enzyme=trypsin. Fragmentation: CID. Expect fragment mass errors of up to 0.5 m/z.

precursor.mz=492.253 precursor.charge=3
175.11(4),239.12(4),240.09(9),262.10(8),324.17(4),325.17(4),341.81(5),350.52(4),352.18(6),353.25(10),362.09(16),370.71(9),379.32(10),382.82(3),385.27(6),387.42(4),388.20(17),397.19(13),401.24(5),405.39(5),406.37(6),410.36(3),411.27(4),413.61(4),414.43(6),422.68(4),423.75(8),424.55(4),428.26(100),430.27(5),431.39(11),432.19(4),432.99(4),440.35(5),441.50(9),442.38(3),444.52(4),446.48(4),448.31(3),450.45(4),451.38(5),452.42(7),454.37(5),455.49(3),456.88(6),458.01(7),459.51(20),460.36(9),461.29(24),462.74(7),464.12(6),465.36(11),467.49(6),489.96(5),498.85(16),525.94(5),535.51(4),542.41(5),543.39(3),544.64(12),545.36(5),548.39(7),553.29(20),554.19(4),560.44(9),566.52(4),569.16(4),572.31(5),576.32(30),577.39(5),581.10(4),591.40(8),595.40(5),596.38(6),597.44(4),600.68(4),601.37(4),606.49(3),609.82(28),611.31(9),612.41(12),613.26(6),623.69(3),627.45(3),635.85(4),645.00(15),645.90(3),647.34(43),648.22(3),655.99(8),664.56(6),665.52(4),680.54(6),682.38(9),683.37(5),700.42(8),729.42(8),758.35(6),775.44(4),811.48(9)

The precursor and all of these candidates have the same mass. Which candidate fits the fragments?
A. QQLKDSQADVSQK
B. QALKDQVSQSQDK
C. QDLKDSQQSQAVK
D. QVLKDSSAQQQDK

Option: A; peptide: QQLKDSQADVSQK. Matched b and y ions: 17 for A, 6 for B, 2 for C and 7 for D.

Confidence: very high
Peak labels:
240.09 b2-NH3
353.25 b3-NH3
362.09 y3
379.32 y7-H2O++
388.20 y7++
461.29 y4
498.85 b9-H2O++
553.29 y10++
576.32 y5
577.39 y5 isotope
609.82 y11++
647.34 y6
648.22 y6 isotope
655.99 b12-H2O++
682.38 b6-H2O
700.42 b6
775.44 y7